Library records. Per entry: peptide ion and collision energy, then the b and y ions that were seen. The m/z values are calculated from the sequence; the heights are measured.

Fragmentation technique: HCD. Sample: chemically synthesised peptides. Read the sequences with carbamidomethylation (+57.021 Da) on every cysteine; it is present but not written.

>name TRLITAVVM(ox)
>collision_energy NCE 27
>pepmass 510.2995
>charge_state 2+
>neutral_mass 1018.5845
# m/z	intensidad	asignación
166.053	100	y_1
265.122	73	y_2
328.708	3	b_6++
364.190	5	y_3
378.242	5	b_7++
427.777	1	b_8++
435.227	2	y_4
484.324	7	b_4
536.275	2	y_5
585.372	4	b_5
656.409	26	b_6
755.477	100	b_7
854.546	75	b_8

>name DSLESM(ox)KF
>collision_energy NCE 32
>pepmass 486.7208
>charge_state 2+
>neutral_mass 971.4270
# m/z	intensidad	asignación
166.086	55	y_1
203.066	55	b_2
294.181	76	y_2
316.150	10	b_3
385.691	6	y_6++
429.207	6	y_7++
441.217	19	y_3
528.249	81	y_4
657.291	100	y_5
770.375	38	y_6

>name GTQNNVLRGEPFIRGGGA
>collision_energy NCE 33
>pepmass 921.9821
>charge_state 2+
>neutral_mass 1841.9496
# m/z	intensidad	asignación
417.220	11	y_5
774.426	100	y_8
791.926	44	b_14++
883.474	22	b_8
960.490	56	y_10
1069.538	67	b_10
1313.660	11	b_12

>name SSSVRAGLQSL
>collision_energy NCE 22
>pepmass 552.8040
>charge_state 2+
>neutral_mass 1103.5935
# m/z	intensidad	asignación
132.102	12	y_1
175.071	14	b_2
219.134	86	y_2
262.103	2	b_3
347.193	14	y_3
361.172	2	b_4
379.711	2	b_8++
443.741	35	b_9++
460.277	2	y_4
465.772	8	y_9++
487.257	56	b_10++
509.288	2	y_10++
517.273	17	b_5
645.331	8	b_7
744.436	18	y_7
758.416	33	b_8
843.505	7	y_8
886.474	100	b_9
930.537	20	y_9
973.506	15	b_10

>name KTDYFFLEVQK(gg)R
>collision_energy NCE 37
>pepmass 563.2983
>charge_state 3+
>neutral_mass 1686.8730
# m/z	intensidad	asignación
175.119	28	y_1
230.150	3	b_2
273.161	1	y_3++
322.696	3	y_4++
345.177	8	b_3
417.257	30	y_2
508.240	17	b_4
545.315	85	y_3
644.384	98	y_4
655.309	55	b_5
757.388	5	b_11++
773.426	100	y_5
802.377	49	b_6
886.510	30	y_6
915.461	13	b_7
1033.579	6	y_7
1044.504	7	b_8
1180.647	1	y_8

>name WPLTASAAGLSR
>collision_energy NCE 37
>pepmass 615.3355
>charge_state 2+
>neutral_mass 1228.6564
# m/z	intensidad	asignación
175.119	14	y_1
262.151	4	y_2
284.139	10	b_2
375.235	2	y_3
397.223	17	b_3
432.257	12	y_4
498.271	2	b_4
503.294	17	y_5
522.296	3	y_11++
574.331	18	y_6
661.363	46	y_7
732.400	48	y_8
833.448	100	y_9
946.532	55	y_10
1043.584	53	y_11

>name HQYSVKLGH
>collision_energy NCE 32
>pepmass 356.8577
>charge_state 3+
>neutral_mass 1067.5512
# m/z	intensidad	asignación
156.077	100	y_1
213.098	92	y_2
227.642	5	y_4++
258.614	4	b_4++
266.125	71	b_2
320.692	3	y_6++
326.182	59	y_3
402.224	3	y_7++
429.188	39	b_3
454.277	41	y_4
516.220	34	b_4
553.346	7	y_5
615.289	5	b_5
640.378	7	y_6

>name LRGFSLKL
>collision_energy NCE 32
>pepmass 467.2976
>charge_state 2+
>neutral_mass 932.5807
# m/z	intensidad	asignación
132.102	8	y_1
260.197	23	y_2
270.192	5	b_2
401.750	2	b_7++
410.756	28	y_7++
474.282	5	b_4
561.314	43	b_5
664.403	1	y_6
674.398	100	b_6
802.493	15	b_7
820.504	5	y_7

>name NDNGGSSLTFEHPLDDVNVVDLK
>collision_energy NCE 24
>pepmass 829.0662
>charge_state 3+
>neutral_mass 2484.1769
# m/z	intensidad	asignación
147.113	10	y_1
230.077	52	b_2
260.197	19	y_2
344.120	10	b_3
375.224	3	y_3
401.142	10	b_4
613.835	10	y_11++
682.364	10	y_12++
735.336	3	b_14++
746.886	3	y_13++
820.420	61	y_14++
870.944	77	y_15++
927.486	39	y_16++
971.002	71	y_17++
1014.518	39	y_18++
1043.029	52	y_19++
1071.539	100	y_20++
1128.561	87	y_21++
1186.074	6	y_22++
1226.663	23	y_11

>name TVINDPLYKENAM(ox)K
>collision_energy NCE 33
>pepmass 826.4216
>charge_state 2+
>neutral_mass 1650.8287
# m/z	intensidad	asignación
147.113	9	y_1
201.123	100	b_2
294.148	10	y_2
314.207	15	b_3
365.185	5	y_3
428.250	4	b_4
479.228	9	y_4
543.277	13	b_5
555.287	26	y_9++
608.271	12	y_5
612.800	5	y_10++
669.822	9	y_11++
726.364	17	y_12++
736.366	14	y_6
753.414	1	b_7
899.429	17	y_7
916.477	2	b_8
1012.513	4	y_8
1109.566	42	y_9
1173.615	2	b_10
1224.593	8	y_10
1287.658	2	b_11
1338.636	11	y_11
1358.695	1	b_12
1451.720	4	y_12

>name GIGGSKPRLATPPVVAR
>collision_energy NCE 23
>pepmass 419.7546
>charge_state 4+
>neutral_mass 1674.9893
# m/z	intensidad	asignación
171.113	4	b_2
173.116	2	y_3++
175.119	4	y_1
246.156	11	y_2
271.176	2	y_5++
319.703	7	y_6++
345.224	51	y_3
346.873	2	b_11+++
370.227	7	y_7++
377.222	1	b_8++
379.224	2	b_12+++
444.293	18	y_4
469.283	9	b_10++
502.635	18	y_15+++
519.806	100	b_11++
541.346	19	y_5
568.333	7	b_12++
588.864	2	y_11++
616.859	2	b_13++
666.393	11	b_14++

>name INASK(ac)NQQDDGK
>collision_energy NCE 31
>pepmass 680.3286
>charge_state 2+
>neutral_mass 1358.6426
# m/z	intensidad	asignación
147.113	14	y_1
204.134	37	y_2
228.134	85	b_2
299.171	28	b_3
319.161	30	y_3
386.203	7	b_4
434.188	26	y_4
487.731	7	y_8++
531.247	9	y_9++
562.247	24	y_5
566.765	21	y_10++
623.787	9	y_11++
690.305	22	y_6
804.348	100	y_7
974.454	35	y_8
1061.486	54	y_9
1132.523	81	y_10
1246.566	16	y_11

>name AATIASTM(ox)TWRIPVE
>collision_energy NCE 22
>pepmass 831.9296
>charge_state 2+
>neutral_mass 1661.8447
# m/z	intensidad	asignación
148.060	1	y_1
244.129	12	b_3
247.129	2	y_2
344.182	100	y_3
357.213	10	b_4
428.250	10	b_5
457.266	23	y_4
515.282	3	b_6
603.800	16	b_11++
613.367	18	y_5
616.330	1	b_7
653.827	2	y_11++
660.342	10	b_12++
708.869	7	b_13++
710.369	4	y_12++
758.403	9	b_14++
760.893	2	y_13++
763.365	2	b_8
799.446	8	y_6
864.413	3	b_9
900.494	7	y_7
1047.529	6	y_8
1050.492	2	b_10
1148.577	8	y_9
1206.594	15	b_11
1235.609	17	y_10
1306.646	14	y_11
1319.678	55	b_12

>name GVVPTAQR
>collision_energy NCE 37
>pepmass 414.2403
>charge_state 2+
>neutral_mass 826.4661
# m/z	intensidad	asignación
157.097	32	b_2
175.119	22	y_1
256.166	2	b_3
286.661	25	y_5++
303.178	4	y_2
374.215	21	y_3
475.262	50	y_4
572.315	100	y_5
671.383	7	y_6